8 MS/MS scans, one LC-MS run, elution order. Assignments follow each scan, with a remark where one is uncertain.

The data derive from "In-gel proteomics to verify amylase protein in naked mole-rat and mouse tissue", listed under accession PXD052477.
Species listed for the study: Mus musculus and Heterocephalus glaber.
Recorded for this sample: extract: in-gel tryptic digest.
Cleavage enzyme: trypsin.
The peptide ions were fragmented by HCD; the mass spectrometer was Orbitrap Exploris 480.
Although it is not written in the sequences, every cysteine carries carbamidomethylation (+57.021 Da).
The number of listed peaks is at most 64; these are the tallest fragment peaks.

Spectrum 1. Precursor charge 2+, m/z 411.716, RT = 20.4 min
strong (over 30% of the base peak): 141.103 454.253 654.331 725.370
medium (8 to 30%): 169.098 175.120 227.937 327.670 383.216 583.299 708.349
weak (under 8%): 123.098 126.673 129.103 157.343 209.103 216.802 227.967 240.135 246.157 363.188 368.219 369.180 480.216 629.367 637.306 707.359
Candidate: PAAEAHAR - secure
Fragment assignments: a2+ = 141.103, b2+ = 169.098, y1+ = 175.120, AH internal = 209.103, b3+ = 240.135, y2+ = 246.157, y6++ = 327.670, y7++ = 363.188, b4+ = 369.180, y3+ = 383.216, y4+ = 454.253, y5+ = 583.299, y6-NH3+ = 637.306, y6+ = 654.331, y7-H2O+ = 707.359, y7-NH3+ = 708.349, y7+ = 725.370

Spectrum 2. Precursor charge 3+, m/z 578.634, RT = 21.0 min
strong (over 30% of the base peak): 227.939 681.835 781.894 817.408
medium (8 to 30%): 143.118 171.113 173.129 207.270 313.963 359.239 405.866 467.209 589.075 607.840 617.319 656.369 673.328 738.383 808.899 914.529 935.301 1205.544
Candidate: VASLESSGDREKDLAR via the M+1 peak - probable
Fragment assignments: a2+ = 143.118, b2+ = 171.113, y3+ = 359.239, y11++ = 617.319, y12-NH3++ = 673.328, y12++ = 681.835, y13++ = 738.383, y14++ = 781.894, y15-NH3++ = 808.899, y15++ = 817.408

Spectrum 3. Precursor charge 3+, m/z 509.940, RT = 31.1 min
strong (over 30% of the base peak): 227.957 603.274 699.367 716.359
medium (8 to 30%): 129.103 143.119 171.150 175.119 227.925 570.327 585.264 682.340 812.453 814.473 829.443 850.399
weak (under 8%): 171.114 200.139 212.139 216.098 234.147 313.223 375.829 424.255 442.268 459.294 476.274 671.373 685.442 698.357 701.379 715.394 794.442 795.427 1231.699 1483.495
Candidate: KLAEQELIET[Dehydrated]SER - uncertain or KLAEQELIETS[Dehydrated]ER - outside chance or KLAEQELIETSE[Dehydrated]R - outside chance or KLAEQELIE[Dehydrated]TSER - outside chance
Positional isomers that this scan does not fully resolve.
Fragment assignments (top candidate): y1+ = 175.119, b3+ = 313.223, b4-H2O+ = 424.255, b4+ = 442.268, b5+ = 570.327, y5-H2O+ = 585.264, y5+ = 603.274, a6+ = 671.373, b6-NH3+ = 682.340, b6+ = 699.367, y6+ = 716.359, b7-H2O+ = 794.442, b7-NH3+ = 795.427, b7+ = 812.453, y7+ = 829.443

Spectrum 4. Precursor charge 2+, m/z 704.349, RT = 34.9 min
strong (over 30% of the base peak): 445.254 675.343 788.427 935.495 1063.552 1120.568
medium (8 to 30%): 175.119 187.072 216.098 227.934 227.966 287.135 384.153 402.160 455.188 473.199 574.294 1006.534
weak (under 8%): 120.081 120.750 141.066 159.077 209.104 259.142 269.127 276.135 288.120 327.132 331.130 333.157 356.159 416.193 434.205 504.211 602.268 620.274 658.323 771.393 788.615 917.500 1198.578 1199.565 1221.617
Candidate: ADTGGAFLTEGGGVR - secure
Fragment assignments: Imm-F = 120.081, a2+ = 159.077, y1+ = 175.119, b2+ = 187.072, TGG internal = 216.098, GAF internal = 276.135, TGGA internal = 287.135, b3+ = 288.120, b4-H2O+ = 327.132, GGAF internal = 333.157, b5-H2O+ = 384.153, b5+ = 402.160, y5+ = 445.254, b6-H2O+ = 455.188, b6+ = 473.199, y6+ = 574.294, b7-H2O+ = 602.268, b7+ = 620.274, y7-NH3+ = 658.323, y7+ = 675.343, y8-NH3+ = 771.393, y8+ = 788.427, y9-H2O+ = 917.500, y9+ = 935.495, y10+ = 1006.534, y11+ = 1063.552, y12+ = 1120.568, y13+ = 1221.617

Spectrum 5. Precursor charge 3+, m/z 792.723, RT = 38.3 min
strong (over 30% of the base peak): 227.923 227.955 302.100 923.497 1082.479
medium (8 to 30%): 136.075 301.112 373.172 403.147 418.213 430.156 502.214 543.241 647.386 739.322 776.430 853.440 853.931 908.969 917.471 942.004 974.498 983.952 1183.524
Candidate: N[Deamidated]GQEIQM[Oxidation]SGSKYIFESVGTKR - favoured or NGQ[Deamidated]EIQM[Oxidation]SGSKYIFESVGTKR - outside chance
Positional isomers that this scan does not fully resolve.
Fragment assignments (top candidate): Imm-Y = 136.075, b3+ = 301.112, ESVG internal = 373.172, b4+ = 430.156, b5+ = 543.241, y6+ = 647.386, y7+ = 776.430, y15++ = 853.440, y16++ = 917.471, y8+ = 923.497

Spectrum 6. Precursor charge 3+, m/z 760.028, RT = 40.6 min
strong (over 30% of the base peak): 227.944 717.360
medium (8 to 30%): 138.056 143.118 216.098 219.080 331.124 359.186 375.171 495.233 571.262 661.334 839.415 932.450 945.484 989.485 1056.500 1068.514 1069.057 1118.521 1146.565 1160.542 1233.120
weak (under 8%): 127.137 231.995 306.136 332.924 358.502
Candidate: EVRFEVGDGESQDLPCGLE[Methyl]K - outside chance or EVRFEVGDGESQDLPCGLEK[Methyl] - outside chance
Positional isomers that this scan does not fully resolve.
Fragment assignments (top candidate): SQD internal = 331.124, y6++ = 359.186, b9++ = 495.233, PCGLE[Methyl] internal = 571.262, b5+ = 661.334, y6+ = 717.360, b8+ = 932.450, y8+ = 945.484, b9+ = 989.485, y9-NH3+ = 1056.500, b10+ = 1118.521, y10+ = 1160.542

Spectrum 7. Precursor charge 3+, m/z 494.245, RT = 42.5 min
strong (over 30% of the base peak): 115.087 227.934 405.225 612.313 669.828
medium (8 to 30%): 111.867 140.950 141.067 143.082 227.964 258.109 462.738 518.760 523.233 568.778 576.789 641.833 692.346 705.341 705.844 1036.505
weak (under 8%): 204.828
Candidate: AADAVEDLRW[Dioxidation]FR - probable
Fragment assignments: a2+ = 115.087, b2+ = 143.082, b3+ = 258.109, y5++ = 405.225, y6++ = 462.738, y3-NH3+ = 523.233, y8++ = 576.789, y9++ = 612.313, y10++ = 669.828, y11++ = 705.341

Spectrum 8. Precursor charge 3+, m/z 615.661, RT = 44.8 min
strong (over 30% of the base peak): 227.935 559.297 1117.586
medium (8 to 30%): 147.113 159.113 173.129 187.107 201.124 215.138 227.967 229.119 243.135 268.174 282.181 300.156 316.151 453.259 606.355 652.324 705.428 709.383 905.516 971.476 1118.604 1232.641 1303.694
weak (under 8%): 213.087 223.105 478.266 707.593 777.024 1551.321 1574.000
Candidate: LSVELADPDAEVKW[Dioxidation]LK - probable
Fragment assignments: y1+ = 147.113, SV-CO internal = 159.113, a2+ = 173.129, SV internal = 187.107, b2+ = 201.124, DP internal = 213.087, EL-CO internal = 215.138, VE internal = 229.119, EL internal = 243.135, b3-H2O+ = 282.181, LAD internal = 300.156, SVE internal = 316.151, y7++ = 453.259, y3+ = 478.266, y9++ = 559.297, y4+ = 606.355, y11++ = 652.324, y5+ = 705.428, y7+ = 905.516, y9+ = 1117.586